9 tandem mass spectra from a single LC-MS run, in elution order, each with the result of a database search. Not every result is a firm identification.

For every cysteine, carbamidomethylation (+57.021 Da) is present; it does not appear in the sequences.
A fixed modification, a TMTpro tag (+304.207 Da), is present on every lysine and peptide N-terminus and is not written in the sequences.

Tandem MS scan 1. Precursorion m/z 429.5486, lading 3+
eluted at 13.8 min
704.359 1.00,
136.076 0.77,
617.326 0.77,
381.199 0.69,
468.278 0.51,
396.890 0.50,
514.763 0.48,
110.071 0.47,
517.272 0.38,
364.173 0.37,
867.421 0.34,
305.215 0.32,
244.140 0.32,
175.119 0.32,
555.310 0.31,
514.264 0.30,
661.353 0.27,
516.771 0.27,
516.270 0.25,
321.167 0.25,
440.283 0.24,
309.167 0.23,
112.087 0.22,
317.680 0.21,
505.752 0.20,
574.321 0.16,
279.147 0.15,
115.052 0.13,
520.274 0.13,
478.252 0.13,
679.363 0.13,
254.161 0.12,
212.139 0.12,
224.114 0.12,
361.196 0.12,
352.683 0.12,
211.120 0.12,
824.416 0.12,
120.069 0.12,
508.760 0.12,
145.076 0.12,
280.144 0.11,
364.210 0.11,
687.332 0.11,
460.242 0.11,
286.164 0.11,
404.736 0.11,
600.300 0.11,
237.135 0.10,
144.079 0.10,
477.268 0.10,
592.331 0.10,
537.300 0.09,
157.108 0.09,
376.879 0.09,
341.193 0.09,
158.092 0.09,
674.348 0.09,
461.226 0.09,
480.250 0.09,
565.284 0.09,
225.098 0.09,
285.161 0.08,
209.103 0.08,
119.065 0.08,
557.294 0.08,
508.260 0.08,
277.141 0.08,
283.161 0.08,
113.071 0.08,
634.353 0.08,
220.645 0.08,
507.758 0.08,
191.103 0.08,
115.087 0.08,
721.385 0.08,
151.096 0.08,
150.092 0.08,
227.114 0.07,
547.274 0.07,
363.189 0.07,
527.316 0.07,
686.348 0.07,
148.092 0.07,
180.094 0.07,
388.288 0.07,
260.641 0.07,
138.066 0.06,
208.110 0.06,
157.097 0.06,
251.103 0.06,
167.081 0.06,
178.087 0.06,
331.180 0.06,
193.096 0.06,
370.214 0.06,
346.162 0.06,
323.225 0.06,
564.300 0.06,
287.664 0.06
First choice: YSPRHS(ph)R
Match probability: 99%
Molecular formula: C46[13C]7H85N16[15N]2O17P; Matched intensity: 35%; Backbone bonds with an ion: 4 of 6; Taxon: Homo sapiens
Assignments: y_1 at 175.12, b_1 at 468.28, b_2 at 555.31, b_4^2 at 404.74, y_1-H2O at 157.11, y_1-NH3 at 158.09, y_2-H3PO4 at 244.14, y_3-H3PO4 at 381.20, y_3-H3PO4^2 at 191.10, y_5-H3PO4^2 at 317.68, y_6-H3PO4 at 721.39, y_6-H3PO4^2 at 361.20, b_2-H2O at 537.30, b_3-H2O at 634.35, a_1 at 440.28, a_2 at 527.32, precursor-H3PO4^3 at 396.89, int(SPR) at 341.19, int(SPRH) at 478.25, imm H at 110.07, imm R-NH3 at 112.09, imm Y at 136.08, tag ion at 305.22

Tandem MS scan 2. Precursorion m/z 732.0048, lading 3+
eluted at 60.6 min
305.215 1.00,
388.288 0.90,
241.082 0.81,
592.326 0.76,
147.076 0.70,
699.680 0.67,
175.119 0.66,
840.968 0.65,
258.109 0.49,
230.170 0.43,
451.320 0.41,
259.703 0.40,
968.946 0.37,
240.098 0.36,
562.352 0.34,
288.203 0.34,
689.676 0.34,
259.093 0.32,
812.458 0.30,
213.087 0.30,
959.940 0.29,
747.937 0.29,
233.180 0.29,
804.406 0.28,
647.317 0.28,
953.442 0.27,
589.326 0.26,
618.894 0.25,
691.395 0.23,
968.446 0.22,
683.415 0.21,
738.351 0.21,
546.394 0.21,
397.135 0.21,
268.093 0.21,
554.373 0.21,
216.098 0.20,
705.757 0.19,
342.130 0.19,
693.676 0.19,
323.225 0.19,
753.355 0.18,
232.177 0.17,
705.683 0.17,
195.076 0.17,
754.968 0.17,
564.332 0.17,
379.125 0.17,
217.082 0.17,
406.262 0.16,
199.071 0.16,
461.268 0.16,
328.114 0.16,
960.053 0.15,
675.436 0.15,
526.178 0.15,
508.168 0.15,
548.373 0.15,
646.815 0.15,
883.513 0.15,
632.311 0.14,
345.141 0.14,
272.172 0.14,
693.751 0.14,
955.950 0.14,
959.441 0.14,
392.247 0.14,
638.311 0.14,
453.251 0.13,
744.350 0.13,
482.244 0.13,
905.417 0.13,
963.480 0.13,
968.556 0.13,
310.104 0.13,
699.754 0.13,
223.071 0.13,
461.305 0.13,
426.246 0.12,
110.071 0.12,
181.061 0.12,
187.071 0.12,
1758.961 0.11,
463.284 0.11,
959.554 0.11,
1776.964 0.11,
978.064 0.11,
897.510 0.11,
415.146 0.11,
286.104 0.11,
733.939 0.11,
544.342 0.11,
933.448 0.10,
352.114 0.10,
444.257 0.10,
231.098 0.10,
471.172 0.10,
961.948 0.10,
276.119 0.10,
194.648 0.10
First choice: TGEPDEEEGTFRSS(ph)IR
Match probability: 45%
Lower-ranked matches: TGEPDEEEGTFRS(ph)SIR [40%]; TGEPDEEEGT(ph)FRSSIR [5%]
Same sequence; the site is what is uncertain.
Taxon: Homo sapiens
Assignments (best match): y_1 at 175.12, y_2 at 288.20, b_1 at 406.26, b_2 at 463.28, b_3 at 592.33, b_5 at 804.41, b_6 at 933.45, y_4-H3PO4 at 444.26, y_8-H3PO4^2 at 453.25, y_11-H3PO4^2 at 646.82, a_3 at 564.33, tag ion at 305.22

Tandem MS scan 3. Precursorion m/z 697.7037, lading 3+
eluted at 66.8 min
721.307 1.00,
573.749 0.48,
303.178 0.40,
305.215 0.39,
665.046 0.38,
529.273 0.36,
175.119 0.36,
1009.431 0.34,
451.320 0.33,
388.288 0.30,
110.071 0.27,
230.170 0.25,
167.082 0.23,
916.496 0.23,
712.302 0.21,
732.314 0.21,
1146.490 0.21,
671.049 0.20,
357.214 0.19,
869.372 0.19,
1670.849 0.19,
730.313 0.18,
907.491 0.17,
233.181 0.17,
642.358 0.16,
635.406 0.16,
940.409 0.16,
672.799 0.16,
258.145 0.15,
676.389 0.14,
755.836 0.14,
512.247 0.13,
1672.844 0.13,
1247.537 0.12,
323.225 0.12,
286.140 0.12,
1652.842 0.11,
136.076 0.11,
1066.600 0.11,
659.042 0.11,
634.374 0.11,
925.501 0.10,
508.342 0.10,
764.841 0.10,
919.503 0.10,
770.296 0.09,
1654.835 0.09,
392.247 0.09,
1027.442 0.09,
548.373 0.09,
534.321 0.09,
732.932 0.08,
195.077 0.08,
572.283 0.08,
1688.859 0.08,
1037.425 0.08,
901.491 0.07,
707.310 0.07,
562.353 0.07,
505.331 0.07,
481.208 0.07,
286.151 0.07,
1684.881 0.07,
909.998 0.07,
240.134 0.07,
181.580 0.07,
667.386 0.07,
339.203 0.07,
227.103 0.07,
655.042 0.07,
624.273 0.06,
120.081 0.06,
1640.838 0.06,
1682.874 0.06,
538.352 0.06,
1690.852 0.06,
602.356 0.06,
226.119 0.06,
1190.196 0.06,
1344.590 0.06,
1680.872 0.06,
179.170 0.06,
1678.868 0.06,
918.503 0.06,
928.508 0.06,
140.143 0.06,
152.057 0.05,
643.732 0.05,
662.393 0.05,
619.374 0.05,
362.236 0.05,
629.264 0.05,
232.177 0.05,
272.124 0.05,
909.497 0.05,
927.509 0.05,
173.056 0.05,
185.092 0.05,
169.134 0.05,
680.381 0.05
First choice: SLES(ph)SKEIPEQR
Match probability: 60%
Lower-ranked matches: SLESS(ph)KEIPEQR [40%]
Same sequence; the site is what is uncertain.
Taxon: Homo sapiens
Assignments (best match): y_1 at 175.12, y_2 at 303.18, y_4 at 529.27, y_5 at 642.36, y_7^2 at 602.36, b_1 at 392.25, b_2 at 505.33, b_3 at 634.37, y_2-NH3 at 286.15, y_4-NH3 at 512.25, y_9-H3PO4^2 at 680.38, b_7-H3PO4^2 at 676.39, b_8-H3PO4^2 at 732.93, precursor-H3PO4^3 at 665.05, tag ion at 305.22

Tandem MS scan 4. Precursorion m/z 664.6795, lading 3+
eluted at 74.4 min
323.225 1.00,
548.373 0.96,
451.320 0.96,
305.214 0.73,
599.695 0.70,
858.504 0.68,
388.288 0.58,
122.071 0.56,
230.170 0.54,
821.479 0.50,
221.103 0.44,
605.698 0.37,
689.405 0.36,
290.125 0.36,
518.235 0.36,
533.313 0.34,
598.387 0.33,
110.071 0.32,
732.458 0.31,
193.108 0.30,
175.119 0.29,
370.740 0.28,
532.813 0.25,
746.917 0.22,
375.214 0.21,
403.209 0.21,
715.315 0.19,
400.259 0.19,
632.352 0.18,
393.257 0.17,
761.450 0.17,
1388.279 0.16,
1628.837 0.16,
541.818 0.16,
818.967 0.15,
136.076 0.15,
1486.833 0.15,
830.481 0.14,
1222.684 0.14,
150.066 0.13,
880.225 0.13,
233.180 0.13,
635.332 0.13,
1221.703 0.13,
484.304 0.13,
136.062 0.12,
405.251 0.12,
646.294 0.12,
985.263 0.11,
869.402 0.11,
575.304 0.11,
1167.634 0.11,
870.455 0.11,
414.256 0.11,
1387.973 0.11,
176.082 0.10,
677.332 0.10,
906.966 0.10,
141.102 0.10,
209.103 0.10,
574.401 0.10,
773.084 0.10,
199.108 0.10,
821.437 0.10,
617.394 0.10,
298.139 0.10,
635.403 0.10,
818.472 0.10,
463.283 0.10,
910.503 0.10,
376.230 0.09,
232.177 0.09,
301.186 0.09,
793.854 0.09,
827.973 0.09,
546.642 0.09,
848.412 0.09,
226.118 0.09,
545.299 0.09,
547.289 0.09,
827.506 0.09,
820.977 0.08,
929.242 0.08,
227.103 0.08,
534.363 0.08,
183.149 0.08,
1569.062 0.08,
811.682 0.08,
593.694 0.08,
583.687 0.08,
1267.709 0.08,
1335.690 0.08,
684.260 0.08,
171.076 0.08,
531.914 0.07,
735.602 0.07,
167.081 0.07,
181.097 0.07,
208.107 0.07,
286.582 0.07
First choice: RLPS(ph)SPAS(ph)PSPK
Match probability: 80%
Lower-ranked matches: RLPSS(ph)PAS(ph)PSPK [15%]
Same sequence; the site is what is uncertain.
Taxon: Homo sapiens
Assignments (best match): y_1 at 451.32, y_2 at 548.37, y_3 at 635.40, y_4 at 732.46, b_2 at 574.40, b_7^2 at 547.29, y_3-H2O at 617.39, b_4-H3PO4^2 at 370.74, b_5-H3PO4 at 827.51, b_5-H3PO4^2 at 414.26, tag ion at 305.21

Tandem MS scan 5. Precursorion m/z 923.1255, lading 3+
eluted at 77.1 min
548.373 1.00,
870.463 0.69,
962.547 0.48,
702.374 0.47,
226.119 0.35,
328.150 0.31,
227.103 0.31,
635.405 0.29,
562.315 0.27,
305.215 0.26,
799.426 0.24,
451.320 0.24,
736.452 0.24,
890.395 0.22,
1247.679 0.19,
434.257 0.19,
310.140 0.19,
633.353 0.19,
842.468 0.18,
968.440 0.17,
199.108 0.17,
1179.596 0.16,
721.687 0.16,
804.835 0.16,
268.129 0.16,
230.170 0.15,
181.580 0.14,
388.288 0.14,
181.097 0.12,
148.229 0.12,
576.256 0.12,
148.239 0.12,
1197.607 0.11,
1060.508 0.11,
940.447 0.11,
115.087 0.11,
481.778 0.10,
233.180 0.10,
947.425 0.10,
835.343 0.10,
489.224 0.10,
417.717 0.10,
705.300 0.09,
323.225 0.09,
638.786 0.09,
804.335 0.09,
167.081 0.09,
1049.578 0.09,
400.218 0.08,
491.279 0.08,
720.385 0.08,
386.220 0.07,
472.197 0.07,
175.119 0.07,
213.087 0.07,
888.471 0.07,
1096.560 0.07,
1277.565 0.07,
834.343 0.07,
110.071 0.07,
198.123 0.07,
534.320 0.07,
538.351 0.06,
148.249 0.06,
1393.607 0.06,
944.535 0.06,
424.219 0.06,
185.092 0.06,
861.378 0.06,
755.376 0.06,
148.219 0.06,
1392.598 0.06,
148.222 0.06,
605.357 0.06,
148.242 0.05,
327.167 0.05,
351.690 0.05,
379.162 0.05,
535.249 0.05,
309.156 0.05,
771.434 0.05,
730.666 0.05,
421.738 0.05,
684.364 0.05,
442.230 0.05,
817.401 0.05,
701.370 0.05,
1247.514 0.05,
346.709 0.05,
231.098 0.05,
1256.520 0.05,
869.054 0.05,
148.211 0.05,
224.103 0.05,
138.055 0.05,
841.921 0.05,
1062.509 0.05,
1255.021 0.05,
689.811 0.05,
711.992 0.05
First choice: EGAAS(ph)PAPETPQPTSPETSPK
Match probability: 98%
Molecular formula: C104[13C]14H190N25[15N]4O44P; Matched intensity: 60%; Backbone bonds with an ion: 12 of 20; Taxon: Homo sapiens
Assignments: y_1 at 451.32, y_2 at 548.37, y_3 at 635.41, y_4 at 736.45, y_6 at 962.55, y_6^2 at 481.78, y_7 at 1049.58, y_9 at 1247.68, b_1 at 434.26, b_2 at 491.28, b_3 at 562.32, b_4 at 633.35, b_7 at 968.44, y_6-H2O at 944.54, b_5-H3PO4 at 702.37, b_6-H3PO4 at 799.43, b_7-H3PO4 at 870.46, b_9-H3PO4 at 1096.56, b_10-H3PO4 at 1197.61, b_10-H2O at 1277.57, a_3 at 534.32, a_4 at 605.36, a_7 at 940.45, int(SP-H2O) at 167.08, int(TP-H2O) at 181.10, int(SP) at 185.09, int(PQ-CO) at 198.12, int(TP) at 199.11, int(ET-H2O) at 213.09, int(PQ) at 226.12, int(PE) at 227.10, int(ET) at 231.10, int(TPQ-H2O) at 309.16, int(PET-H2O) at 310.14, int(TPQ) at 327.17, int(PET) at 328.15, int(TPQP) at 424.22, tag ion at 305.22

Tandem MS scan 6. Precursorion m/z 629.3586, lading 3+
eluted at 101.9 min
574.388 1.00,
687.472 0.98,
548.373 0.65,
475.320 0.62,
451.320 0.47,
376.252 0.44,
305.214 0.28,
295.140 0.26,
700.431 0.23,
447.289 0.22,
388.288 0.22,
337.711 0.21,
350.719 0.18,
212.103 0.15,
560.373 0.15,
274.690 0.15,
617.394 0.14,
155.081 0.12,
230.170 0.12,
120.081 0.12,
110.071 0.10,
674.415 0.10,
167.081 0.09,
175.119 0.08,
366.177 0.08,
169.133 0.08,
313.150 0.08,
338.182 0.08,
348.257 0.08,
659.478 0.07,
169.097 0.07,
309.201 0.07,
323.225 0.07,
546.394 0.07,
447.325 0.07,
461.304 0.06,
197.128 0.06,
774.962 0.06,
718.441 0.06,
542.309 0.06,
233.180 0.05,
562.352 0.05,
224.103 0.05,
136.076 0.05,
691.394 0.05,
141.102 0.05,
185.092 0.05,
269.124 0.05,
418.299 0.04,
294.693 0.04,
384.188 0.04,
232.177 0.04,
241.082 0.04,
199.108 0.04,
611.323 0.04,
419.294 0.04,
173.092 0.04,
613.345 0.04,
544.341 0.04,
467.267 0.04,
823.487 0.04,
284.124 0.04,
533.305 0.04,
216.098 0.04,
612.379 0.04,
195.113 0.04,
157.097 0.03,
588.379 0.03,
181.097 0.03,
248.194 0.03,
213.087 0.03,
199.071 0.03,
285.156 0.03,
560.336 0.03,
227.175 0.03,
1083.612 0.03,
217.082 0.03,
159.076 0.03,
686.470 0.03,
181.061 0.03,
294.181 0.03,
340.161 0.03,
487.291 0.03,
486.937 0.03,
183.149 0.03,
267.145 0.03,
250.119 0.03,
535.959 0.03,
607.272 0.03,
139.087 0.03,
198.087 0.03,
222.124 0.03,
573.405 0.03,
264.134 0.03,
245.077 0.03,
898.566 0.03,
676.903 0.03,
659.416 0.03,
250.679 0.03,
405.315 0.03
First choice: AVVLPGGTATS(ph)PK
Match probability: 98%
Molecular formula: C69[13C]14H143N16[15N]4O26P; Matched intensity: 55%; Backbone bonds with an ion: 7 of 12; Taxon: Homo sapiens
Assignments: y_1 at 451.32, y_2 at 548.37, y_2^2 at 274.69, b_1 at 376.25, b_2 at 475.32, b_3 at 574.39, b_4 at 687.47, b_7 at 898.57, y_3-H3PO4 at 617.39, y_3-H3PO4^2 at 309.20, y_4-H3PO4 at 718.44, a_1 at 348.26, a_2 at 447.33, a_3 at 546.39, a_4 at 659.48, int(PG) at 155.08, int(GT) at 159.08, int(TA) at 173.09, int(GGT-H2O) at 198.09, int(PGG) at 212.10, int(GGT) at 216.10, int(PGGT) at 313.15, int(PGGTA) at 384.19, tag ion at 305.21

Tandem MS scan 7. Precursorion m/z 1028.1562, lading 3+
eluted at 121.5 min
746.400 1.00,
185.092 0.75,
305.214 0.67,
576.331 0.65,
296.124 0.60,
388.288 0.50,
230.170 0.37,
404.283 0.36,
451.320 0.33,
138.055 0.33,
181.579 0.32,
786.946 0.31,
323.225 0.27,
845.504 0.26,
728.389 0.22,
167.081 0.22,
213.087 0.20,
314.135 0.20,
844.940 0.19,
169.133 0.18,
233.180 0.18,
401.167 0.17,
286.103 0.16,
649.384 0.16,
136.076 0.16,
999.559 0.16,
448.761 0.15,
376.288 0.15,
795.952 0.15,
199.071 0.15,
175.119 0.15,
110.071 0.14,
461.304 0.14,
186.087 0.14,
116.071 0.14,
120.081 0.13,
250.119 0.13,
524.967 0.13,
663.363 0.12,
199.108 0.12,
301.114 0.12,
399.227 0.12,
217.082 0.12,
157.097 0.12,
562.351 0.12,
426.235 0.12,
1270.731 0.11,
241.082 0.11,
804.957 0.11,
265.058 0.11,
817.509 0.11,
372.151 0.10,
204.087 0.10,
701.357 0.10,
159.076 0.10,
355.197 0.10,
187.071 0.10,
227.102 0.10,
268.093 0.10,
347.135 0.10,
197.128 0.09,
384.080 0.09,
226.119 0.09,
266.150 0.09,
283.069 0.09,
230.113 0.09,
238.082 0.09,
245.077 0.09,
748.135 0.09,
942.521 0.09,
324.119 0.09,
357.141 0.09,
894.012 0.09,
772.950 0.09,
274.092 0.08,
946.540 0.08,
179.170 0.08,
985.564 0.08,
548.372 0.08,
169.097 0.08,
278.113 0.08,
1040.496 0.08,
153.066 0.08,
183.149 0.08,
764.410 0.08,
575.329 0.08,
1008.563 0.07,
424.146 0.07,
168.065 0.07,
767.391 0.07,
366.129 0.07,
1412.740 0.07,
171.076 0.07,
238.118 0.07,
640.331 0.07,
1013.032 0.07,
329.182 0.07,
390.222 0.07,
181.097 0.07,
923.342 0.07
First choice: VGDST(ph)PVSEKPVSAAVDANASES(ph)P
Match probability: 90%
Lower-ranked matches: VGDSTPVS(ph)EKPVSAAVDANASES(ph)P [5%]
Same sequence; the site is what is uncertain.
Molecular formula: C112[13C]14H208N28[15N]4O52P2; Matched intensity: 39%; Backbone bonds with an ion: 8 of 23; Taxon: Homo sapiens
Assignments (best match): y_1 at 116.07, y_2 at 283.07, b_1 at 404.28, b_2 at 461.30, b_3 at 576.33, b_4 at 663.36, b_7 at 1040.50, b_10^2 at 844.94, y_2-H3PO4 at 185.09, y_2-H2O at 265.06, y_3-H3PO4 at 314.14, y_4-H3PO4 at 401.17, b_5-H3PO4 at 746.40, b_7-H3PO4 at 942.52, b_10-H3PO4^2 at 795.95, b_12-H3PO4^2 at 894.01, b_14-H2O^2 at 1013.03, b_15-H3PO4^2 at 1008.56, a_1 at 376.29, int(SAA) at 230.11, int(DAN) at 301.11, int(VSAA) at 329.18, int(PVSA) at 355.20, int(DANA) at 372.15, int(DST(ph)) at 384.08, int(PVSAA) at 426.24, int(SEK) at 649.38, int(PVSEK) at 845.50, tag ion at 305.21

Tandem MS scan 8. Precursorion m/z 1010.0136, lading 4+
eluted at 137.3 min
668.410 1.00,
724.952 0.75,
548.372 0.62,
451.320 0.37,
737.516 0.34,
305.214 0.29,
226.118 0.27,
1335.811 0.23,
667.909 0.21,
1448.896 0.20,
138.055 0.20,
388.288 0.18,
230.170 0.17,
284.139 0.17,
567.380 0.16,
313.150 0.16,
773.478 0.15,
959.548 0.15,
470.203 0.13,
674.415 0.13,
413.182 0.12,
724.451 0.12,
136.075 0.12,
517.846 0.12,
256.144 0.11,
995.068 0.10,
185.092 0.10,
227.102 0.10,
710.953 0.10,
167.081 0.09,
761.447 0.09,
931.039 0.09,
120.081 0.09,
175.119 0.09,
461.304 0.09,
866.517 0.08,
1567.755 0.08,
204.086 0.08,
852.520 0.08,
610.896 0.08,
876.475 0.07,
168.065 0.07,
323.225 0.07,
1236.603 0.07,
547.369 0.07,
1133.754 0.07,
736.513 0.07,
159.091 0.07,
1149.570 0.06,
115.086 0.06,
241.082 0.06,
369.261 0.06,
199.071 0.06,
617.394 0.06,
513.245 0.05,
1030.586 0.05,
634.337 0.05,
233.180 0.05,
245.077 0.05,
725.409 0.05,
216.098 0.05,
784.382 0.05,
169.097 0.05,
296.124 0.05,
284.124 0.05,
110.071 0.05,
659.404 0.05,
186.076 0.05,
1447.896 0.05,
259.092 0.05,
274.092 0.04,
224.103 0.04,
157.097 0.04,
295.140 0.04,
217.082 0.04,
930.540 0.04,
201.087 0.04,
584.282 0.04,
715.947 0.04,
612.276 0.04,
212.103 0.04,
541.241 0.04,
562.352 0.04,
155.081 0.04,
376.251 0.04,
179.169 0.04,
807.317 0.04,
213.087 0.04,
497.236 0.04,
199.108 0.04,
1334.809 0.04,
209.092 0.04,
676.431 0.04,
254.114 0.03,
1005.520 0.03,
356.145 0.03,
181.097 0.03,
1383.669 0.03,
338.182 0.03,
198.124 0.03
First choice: KPSLVSDLPWEGAAPQSPSFSGSEDSGS(ph)PK
Match probability: 98%
Molecular formula: C157[13C]21H278N37[15N]6O60P; Matched intensity: 71%; Backbone bonds with an ion: 15 of 29; Taxon: Homo sapiens
Assignments: y_1 at 451.32, y_2 at 548.37, b_1 at 737.52, b_1^2 at 369.26, b_3^2 at 461.30, b_4^2 at 517.85, b_5 at 1133.75, b_5^2 at 567.38, b_6^2 at 610.90, b_7 at 1335.81, b_7^2 at 668.41, b_8 at 1448.90, b_8^2 at 724.95, b_9^2 at 773.48, b_10^2 at 866.52, b_11^2 at 931.04, b_12^2 at 959.55, b_13^2 at 995.07, b_14^2 at 1030.59, y_3-H3PO4 at 617.39, y_4-H3PO4 at 674.42, y_5-H3PO4 at 761.45, y_6-H3PO4 at 876.48, y_9-H3PO4 at 1149.57, y_10-H3PO4 at 1236.60, y_11-H3PO4 at 1383.67, y_13-H3PO4 at 1567.76, y_13-H3PO4^2 at 784.38, b_7-H2O^2 at 659.40, b_8-H2O^2 at 715.95, precursor-H2O^4 at 1005.52, int(PS-CO) at 157.10, int(PS-H2O) at 167.08, int(AP) at 169.10, int(PS) at 185.09, int(PQ-CO) at 198.12, int(SE-H2O) at 199.07, int(QS) at 216.10, int(SE) at 217.08, int(PQ) at 226.12, int(ED) at 245.08, int(PW-CO) at 256.14, int(PW) at 284.14, int(PQS-H2O) at 295.14, int(PQS) at 313.15, int(PWE) at 413.18, int(PWEG) at 470.20, int(PQSPS) at 497.24, int(PWEGA) at 541.24, int(PWEGAA) at 612.28, imm F at 120.08, imm W at 159.09, tag ion at 305.21

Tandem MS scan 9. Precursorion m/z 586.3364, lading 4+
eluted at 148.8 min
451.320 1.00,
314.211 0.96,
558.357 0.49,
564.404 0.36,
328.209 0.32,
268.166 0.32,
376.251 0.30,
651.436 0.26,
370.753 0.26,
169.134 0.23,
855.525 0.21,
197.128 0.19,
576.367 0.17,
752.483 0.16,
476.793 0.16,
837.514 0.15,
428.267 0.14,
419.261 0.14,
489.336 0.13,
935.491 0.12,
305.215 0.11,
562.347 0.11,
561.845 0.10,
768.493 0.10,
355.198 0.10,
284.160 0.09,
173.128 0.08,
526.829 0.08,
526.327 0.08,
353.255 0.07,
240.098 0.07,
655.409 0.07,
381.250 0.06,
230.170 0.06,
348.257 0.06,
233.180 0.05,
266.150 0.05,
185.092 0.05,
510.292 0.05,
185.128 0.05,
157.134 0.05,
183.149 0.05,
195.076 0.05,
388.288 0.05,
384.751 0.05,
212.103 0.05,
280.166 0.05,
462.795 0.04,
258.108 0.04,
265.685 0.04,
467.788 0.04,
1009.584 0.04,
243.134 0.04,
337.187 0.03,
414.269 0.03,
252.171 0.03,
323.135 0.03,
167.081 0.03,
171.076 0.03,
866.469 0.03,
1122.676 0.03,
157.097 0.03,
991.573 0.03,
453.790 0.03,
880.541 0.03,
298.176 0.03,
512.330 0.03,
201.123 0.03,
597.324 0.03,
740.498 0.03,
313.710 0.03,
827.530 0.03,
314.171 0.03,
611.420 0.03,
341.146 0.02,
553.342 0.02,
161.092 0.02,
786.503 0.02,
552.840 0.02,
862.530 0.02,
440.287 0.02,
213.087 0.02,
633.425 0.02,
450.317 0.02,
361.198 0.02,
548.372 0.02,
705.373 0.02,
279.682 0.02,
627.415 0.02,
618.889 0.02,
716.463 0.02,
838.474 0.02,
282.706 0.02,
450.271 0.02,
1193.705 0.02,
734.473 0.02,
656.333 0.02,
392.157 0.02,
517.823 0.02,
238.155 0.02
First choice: ALS(ph)PLSPVAIEQTSLK
Match probability: 99%
Molecular formula: C90[13C]14H179N20[15N]4O33P; Matched intensity: 48%; Backbone bonds with an ion: 12 of 15; Taxon: Homo sapiens
Assignments: y_1 at 451.32, y_2 at 564.40, y_2^2 at 282.71, y_3 at 651.44, y_4 at 752.48, y_5 at 880.54, y_6 at 1009.58, y_7 at 1122.68, y_8 at 1193.71, b_1 at 376.25, b_2 at 489.34, b_3 at 656.33, b_5 at 866.47, y_3-H2O at 633.43, y_4-H2O at 734.47, y_5-H2O at 862.53, y_6-H2O at 991.57, b_3-H3PO4 at 558.36, b_4-H3PO4 at 655.41, b_5-H3PO4 at 768.49, b_6-H3PO4 at 855.53, b_6-H2O at 935.49, a_1 at 348.26, a_5 at 838.47, int(SPV-H2O) at 266.15, int(PVA) at 268.17, int(PLS-H2O) at 280.17, int(SPV) at 284.16, int(PLS) at 298.18, int(AIE) at 314.17, int(SPVA) at 355.20, int(PVAI) at 381.25, int(PVAIE) at 510.29, tag ion at 305.22

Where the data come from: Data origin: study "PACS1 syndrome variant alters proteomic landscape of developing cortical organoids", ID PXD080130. Origin (species): Homo sapiens. Conditions of this sample: material: cortical organoids. The enzyme used for digestion was trypsin. Note that the data were acquired on Orbitrap Fusion Lumos with HCD fragmentation.